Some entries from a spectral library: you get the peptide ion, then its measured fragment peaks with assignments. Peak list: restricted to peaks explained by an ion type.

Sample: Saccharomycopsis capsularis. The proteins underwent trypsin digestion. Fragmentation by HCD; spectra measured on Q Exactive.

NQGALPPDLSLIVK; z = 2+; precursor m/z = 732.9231
mz:129.10 ab:36 <y1-H2O>
mz:130.09 ab:21 <y1-NH3>
mz:147.11 ab:32 <y1>
mz:183.15 ab:19 <int. LP-CO>
mz:201.12 ab:13 <int. LS>
mz:211.14 ab:18 <int. LP>
mz:226.08 ab:48 <b2-NH3>
mz:243.11 ab:83 <b2>
mz:283.10 ab:21 <b3-NH3>
mz:300.13 ab:71 <b3>
mz:310.14 ab:15 <int. PPD>
mz:343.17 ab:12 <a4>
mz:354.14 ab:29 <b4-NH3>
mz:371.17 ab:62 <b4>
mz:423.22 ab:15 <int. LPPD>
mz:491.30 ab:14 <y9²⁺>
mz:623.34 ab:17 <int. PPDLSL>
mz:672.46 ab:12 <y6>
mz:884.54 ab:14 <y8>
mz:981.59 ab:100 <y9>
mz:1094.67 ab:13 <y10>
Confidence: near certain, 99%